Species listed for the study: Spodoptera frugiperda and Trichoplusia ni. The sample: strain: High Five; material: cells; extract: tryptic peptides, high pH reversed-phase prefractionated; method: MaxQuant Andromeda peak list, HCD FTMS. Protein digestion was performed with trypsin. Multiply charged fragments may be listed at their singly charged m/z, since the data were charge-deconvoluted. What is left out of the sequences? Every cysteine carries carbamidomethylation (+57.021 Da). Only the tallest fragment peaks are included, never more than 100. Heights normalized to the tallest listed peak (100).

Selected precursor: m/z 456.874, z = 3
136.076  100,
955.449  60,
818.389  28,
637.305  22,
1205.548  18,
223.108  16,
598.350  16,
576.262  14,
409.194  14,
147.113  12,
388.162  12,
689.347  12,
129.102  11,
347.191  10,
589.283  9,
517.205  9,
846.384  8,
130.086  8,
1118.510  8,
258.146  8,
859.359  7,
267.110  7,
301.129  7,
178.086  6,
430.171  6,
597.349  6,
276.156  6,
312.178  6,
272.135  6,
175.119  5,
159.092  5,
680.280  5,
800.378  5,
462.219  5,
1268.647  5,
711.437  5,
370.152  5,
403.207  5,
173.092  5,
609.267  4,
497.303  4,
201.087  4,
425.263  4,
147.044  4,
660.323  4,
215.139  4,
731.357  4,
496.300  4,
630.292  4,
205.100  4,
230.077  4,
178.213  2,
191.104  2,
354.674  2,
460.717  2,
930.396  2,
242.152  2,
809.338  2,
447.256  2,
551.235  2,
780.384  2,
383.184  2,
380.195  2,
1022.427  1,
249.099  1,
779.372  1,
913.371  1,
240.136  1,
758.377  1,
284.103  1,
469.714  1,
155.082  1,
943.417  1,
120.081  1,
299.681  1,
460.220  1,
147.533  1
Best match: YSYHEINDAEK
ID confidence: 99%
Mods: none
Molecular formula: C60H85N15O22
Calculated mass: 1367.5994 Da
Matched intensity: 65%
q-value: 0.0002
From protein: Nesprin-1-like isoform X1 (LOC113497210, A0A7E5VVT2)
Taxon: Trichoplusia ni
Observed mass: 1367.600 Da
Fragment ions: 136.08 = Y immonium; 955.45 = y8; 818.39 = y7; 1205.55 = y10; 223.11 = a2; 576.26 = y5; 147.11 = y1; 388.16 = int. SYH; 689.35 = y6; 129.10 = y1-H2O; 347.19 = y3; 517.21 = int. SYHE; 130.09 = y1-NH3; 1118.51 = y9; 258.15 = y2-H2O; 267.11 = b4-H2O^2; 301.13 = int. YH; 430.17 = int. YHE; 276.16 = y2; 800.38 = y7-H2O; 462.22 = y4; 370.15 = int. SYH-H2O; 173.09 = int. AE-CO; 201.09 = int. AE; 230.08 = int. ND; 380.20 = int. HEI; 1022.43 = b8; 469.71 = y8-NH3^2